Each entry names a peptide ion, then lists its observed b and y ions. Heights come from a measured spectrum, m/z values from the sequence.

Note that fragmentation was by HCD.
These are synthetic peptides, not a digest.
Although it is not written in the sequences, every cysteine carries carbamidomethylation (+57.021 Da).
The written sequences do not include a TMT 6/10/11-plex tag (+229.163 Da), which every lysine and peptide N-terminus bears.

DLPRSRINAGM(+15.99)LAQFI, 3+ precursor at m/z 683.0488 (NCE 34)
132.102	45	y1
279.170	100	y2
345.197	43	b1
356.221	5	b4^2
407.229	5	y3
458.281	7	b2
477.788	9	b6^2
534.330	3	b7^2
591.350	7	y5
626.870	5	b9^2
655.381	10	b10^2
728.898	24	b11^2
785.440	19	b12^2
795.433	3	y14^2
820.959	57	b13^2
851.975	9	y15^2
884.988	64	b14^2
958.522	9	b15^2

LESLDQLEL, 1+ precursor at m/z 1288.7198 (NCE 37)
343.254	35	b1
472.297	52	b2
559.329	46	b3
672.413	11	b4
787.440	100	b5
915.498	36	b6
1028.583	9	b7
1157.625	8	b8

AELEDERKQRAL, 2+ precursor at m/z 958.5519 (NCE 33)
301.207	6	b1
359.240	5	y3
430.250	11	b2
543.334	4	b3
565.354	53	y7^2
622.867	14	y8^2
672.377	21	b4
743.931	29	y10^2
787.404	100	b5
844.557	8	y5
857.486	22	b10^2
893.005	16	b11^2
916.446	16	b6
1000.658	16	y6
1072.547	6	b7
1129.700	58	y7
1244.727	11	y8

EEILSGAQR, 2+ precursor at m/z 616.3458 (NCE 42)
175.119	93	y1
303.178	11	y2
359.213	40	b1
374.215	4	y3
431.236	13	y4
488.255	100	b2
518.268	20	y5
601.339	97	b3
631.352	24	y6
714.424	44	b4
744.436	33	y7
801.456	22	b5
858.477	39	b6
873.479	29	y8
929.514	20	b7